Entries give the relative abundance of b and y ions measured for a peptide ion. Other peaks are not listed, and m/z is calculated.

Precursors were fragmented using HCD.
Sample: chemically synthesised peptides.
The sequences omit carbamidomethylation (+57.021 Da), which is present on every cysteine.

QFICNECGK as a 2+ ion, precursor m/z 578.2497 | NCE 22
147.113 6 y1
204.134 16 y2
276.134 25 b2
364.165 13 y3
384.144 33 y6^2+
389.218 14 b3
440.686 48 y7^2+
493.208 14 y4
514.220 6 y8^2+
607.250 46 y5
767.281 100 y6
792.334 3 b6
880.365 55 y7
952.365 1 b7
1009.387 1 b8
1027.434 7 y8

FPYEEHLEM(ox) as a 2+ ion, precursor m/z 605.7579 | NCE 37
166.053 100 y1
245.128 32 b2
295.096 24 y2
402.166 10 y6^2+
402.172 10 b6^2+
408.180 24 y3
532.224 26 y8^2+
537.234 16 b4
545.239 45 y4
666.277 17 b5
674.281 17 y5
803.324 71 y6
803.336 71 b6
916.420 7 b7
966.387 82 y7
1063.440 16 y8

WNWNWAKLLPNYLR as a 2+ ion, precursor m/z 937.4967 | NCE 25
175.119 15 y1
301.130 12 b2
487.209 11 b3
601.252 11 b4
662.362 100 y5
775.446 47 y6
787.436 44 y12^2+
844.457 15 y13^2+
888.530 37 y7
1016.625 43 y8
1087.662 49 y9
1099.547 14 b8
1212.631 42 b9

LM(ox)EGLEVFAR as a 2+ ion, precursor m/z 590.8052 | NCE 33
175.119 50 y1
246.156 18 y2
261.127 69 b2
390.169 15 b3
393.224 37 y3
447.191 13 b4
492.293 48 y4
534.263 5 y9^2+
621.336 57 y5
734.420 22 y6
791.441 64 y7
920.484 100 y8

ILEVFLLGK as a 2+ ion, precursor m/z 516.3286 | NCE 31
147.113 4 y1
204.134 11 y2
227.175 41 b2
317.218 23 y3
356.218 6 b3
430.302 16 y4
459.787 6 y8^2+
577.371 23 y5
602.355 11 b5
676.439 30 y6
805.482 100 y7
918.566 42 y8

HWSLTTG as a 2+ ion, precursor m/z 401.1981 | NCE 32
177.087 54 y2
313.158 3 b5^2+
324.146 100 b2
411.178 52 b3
478.251 3 y5
524.262 12 b4

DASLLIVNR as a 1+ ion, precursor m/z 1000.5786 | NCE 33
175.119 32 y1
274.103 10 b3
289.162 9 y2
387.187 37 b4
388.230 8 y3
500.271 63 b5
501.314 6 y4
613.356 22 b6
614.398 3 y5
712.424 4 b7
727.482 3 y6
814.515 3 y7
885.552 100 y8

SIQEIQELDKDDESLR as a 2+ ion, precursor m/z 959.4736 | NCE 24
175.119 16 y1
201.123 8 b2
288.203 6 y2
329.182 19 b3
375.235 18 y3
458.225 65 b4
504.278 43 y4
571.309 37 b5
619.305 35 y5
674.323 12 y11^2+
699.367 8 b6
730.865 39 y12^2+
734.332 23 y6
795.386 27 y13^2+
828.410 21 b7
859.416 100 y14^2+
862.427 81 y7
915.958 4 y15^2+
941.494 17 b8
977.453 52 y8
1056.521 28 b9
1090.537 42 y9
1184.616 5 b10
1219.580 43 y10
1299.643 27 b11
1347.639 73 y11
1414.670 28 b12
1460.723 23 y12
1543.712 10 b13
1589.765 14 y13
1630.744 3 b14

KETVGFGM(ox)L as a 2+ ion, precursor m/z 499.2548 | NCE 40
132.102 94 y1
258.145 89 b2
279.137 54 y2
331.679 5 b6^2+
336.159 25 y3
359.193 24 b3
360.190 17 b7^2+
458.261 33 b4
483.227 5 y4
515.282 86 b5
540.249 2 y5
639.317 2 y6
662.351 15 b6
719.372 100 b7
740.365 1 y7
866.408 6 b8

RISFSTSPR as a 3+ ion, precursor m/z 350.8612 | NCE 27
136.589 3 y2^2+
175.119 30 y1
180.106 2 y3^2+
230.629 1 y4^2+
270.192 20 b2
272.172 45 y2
296.166 2 b5^2+
357.224 100 b3
359.204 53 y3
460.251 62 y4
504.293 60 b4
547.283 33 y5
591.325 13 b5
692.373 4 b6
694.352 1 y6

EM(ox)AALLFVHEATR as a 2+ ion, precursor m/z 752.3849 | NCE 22
175.119 9 y1
277.085 11 b2
347.204 7 y3
348.122 7 b3
419.159 30 b4
476.246 10 y4
532.244 37 b5
613.305 49 y5
614.346 10 y11^2+
645.328 42 b6
687.864 8 y12^2+
712.374 36 y6
792.396 8 b7
859.442 100 y7
972.526 73 y8
1085.610 38 y9
1157.566 8 b10
1227.684 33 y11

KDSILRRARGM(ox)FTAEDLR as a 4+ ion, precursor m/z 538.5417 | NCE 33
175.119 16 y1
244.129 2 b2
288.203 100 y2
403.230 3 y3
434.247 1 b11^3+
435.269 1 b7^2+
480.246 1 y12^3+
483.270 1 b12^3+
516.952 2 b13^3+
532.279 5 y13^3+
540.631 1 b14^3+
569.974 1 y14^3+
583.646 2 b15^3+
603.310 5 y5
621.988 36 b16^3+
636.679 3 y16^3+
641.814 1 y11^2+
675.022 3 y17^3+
704.357 1 y6
851.426 1 y7

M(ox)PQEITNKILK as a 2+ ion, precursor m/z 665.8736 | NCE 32
147.113 74 y1
245.095 35 b2
260.197 100 y2
373.154 33 b3
373.281 27 y3
415.279 3 y7^2+
479.737 7 b8^2+
479.800 3 y8^2+
501.376 12 y4
502.197 29 b4
536.279 26 b9^2+
543.830 20 y9^2+
592.356 95 y10^2+
615.281 25 b5
615.419 20 y5
716.328 11 b6
716.466 72 y6
829.551 64 y7
830.371 8 b7
958.593 75 y8
1071.550 20 b9
1086.652 35 y9
1183.704 28 y10

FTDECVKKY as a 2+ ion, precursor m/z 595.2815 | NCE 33
182.081 47 y1
249.123 48 b2
310.176 46 y2
364.150 14 b3
413.710 16 y6^2+
438.271 42 y3
471.223 19 y7^2+
493.193 9 b4
504.745 12 b8^2+
521.747 53 y8^2+
537.340 12 y4
697.370 34 y5
826.413 35 y6
941.440 100 y7
1042.487 54 y8